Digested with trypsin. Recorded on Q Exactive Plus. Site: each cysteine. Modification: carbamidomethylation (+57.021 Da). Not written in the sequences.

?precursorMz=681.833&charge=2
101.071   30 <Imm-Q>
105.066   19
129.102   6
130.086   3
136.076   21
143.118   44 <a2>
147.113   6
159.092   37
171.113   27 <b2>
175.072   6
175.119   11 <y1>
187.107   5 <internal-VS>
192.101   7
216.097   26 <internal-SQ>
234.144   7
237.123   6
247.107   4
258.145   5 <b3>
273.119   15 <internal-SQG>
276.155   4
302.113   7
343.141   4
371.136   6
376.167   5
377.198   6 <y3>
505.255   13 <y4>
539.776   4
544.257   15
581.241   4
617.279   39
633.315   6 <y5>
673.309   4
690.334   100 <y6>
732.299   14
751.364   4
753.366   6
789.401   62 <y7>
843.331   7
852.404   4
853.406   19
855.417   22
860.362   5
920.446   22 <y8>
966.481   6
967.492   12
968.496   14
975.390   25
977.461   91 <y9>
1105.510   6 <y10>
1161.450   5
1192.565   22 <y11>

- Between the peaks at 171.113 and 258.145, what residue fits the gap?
  Gap: 87.032 | Match: serine (S) | Residue mass: 87.032

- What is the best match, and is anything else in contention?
  AVSQGMVGQQMAR - high